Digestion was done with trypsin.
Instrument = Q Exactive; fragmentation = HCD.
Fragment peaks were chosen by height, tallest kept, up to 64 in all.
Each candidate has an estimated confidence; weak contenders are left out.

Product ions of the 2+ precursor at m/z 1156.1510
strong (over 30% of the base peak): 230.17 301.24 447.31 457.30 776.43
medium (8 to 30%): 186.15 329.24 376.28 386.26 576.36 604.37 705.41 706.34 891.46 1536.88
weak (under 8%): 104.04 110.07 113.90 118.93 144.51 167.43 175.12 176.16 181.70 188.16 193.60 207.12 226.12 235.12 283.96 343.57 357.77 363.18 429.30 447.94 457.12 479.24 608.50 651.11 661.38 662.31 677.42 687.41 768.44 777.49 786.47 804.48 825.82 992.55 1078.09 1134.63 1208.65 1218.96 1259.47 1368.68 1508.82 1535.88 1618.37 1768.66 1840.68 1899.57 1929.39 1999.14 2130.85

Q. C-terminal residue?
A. Lysine [K].

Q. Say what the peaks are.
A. 376.28 y1 +K[TMT6plex], 447.31 y2 +A, 576.36 y3 +E, 776.43 y5 +AE, 891.46 y6 +D, 329.24 b1 +[TMT6plex]-V, 386.26 b2 +G, 457.30 b3 +A, 604.37 b4 +F, 705.41 b5 +T, 804.48 b6 +V, 1535.88 b10, 768.44 b10++, 687.41 b5-H2O, 786.47 b6-H2O, 301.24 a1, 429.30 a3, 677.42 a5, 230.17 intact tag, 1536.88 b10 isotope

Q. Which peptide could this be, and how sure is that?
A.
1. [TMT6plex]-VGAFTVVC[Carbamidomethyl]K[TMT6plex]DAEEAK[TMT6plex]	very strong, 99%

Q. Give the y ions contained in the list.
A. y1, y2, y3, y5 and y6.

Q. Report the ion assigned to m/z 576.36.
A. The peak at m/z 576.36 is y3: the last 3 residues (EAK), charge 1+.

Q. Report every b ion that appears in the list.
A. b1, b2, b3, b4, b5, b6 and b10.

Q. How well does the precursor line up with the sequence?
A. The theoretical value, m/z 1156.1504, yields a relative error of +0.5 ppm.